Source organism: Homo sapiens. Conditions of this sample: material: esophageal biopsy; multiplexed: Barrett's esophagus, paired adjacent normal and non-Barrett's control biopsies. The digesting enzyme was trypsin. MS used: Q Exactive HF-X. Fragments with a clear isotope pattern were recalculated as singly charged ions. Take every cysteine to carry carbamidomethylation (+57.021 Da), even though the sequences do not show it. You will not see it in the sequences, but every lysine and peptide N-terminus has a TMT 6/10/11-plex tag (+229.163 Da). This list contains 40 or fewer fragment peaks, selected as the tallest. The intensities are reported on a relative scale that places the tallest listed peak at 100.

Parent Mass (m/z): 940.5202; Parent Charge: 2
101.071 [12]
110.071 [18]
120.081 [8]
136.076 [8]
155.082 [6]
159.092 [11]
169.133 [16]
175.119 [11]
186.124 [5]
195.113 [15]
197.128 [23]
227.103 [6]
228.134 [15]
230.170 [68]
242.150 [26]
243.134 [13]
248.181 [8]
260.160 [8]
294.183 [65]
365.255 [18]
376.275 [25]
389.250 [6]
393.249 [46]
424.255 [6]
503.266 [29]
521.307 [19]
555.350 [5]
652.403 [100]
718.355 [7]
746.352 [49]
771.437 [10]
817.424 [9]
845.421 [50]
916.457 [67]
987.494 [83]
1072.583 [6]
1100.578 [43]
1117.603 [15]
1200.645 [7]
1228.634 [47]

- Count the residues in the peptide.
  Residue count: 16.

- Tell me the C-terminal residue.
  It is leucine or isoleucine (L/I).

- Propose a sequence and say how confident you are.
  GTDNEVAALQPPVVQL 99%

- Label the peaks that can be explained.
  652.403 (y6), 987.494 (b8), 230.170 (cleaved tag), 916.457 (b7), 294.183 (PPV internal), 845.421 (b6), 746.352 (b5), 1228.634 (b10), 393.249 (PPVV internal), 1100.578 (b9), 503.266 (b3), 242.150 (y2-H2O), 197.128 (PV internal), 521.307 (PPVVQ internal), 169.133 (PV-CO internal), 228.134 (VQ internal), 195.113 (PP internal), 243.134 (y2-NH3), 101.071 (Imm-Q), 817.424 (a6), 260.160 (y2), 1200.645 (a10), 718.355 (a5), 1072.583 (a9), 424.255 (PVVQ internal), 555.350 (y5)

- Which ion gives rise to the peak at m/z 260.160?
  It is y2 at m/z 260.160: the last 2 residues (QL), charge 1+.

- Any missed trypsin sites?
  None.

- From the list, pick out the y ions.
  y2, y5 and y6.

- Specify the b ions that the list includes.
  b3, b5, b6, b7, b8, b9 and b10.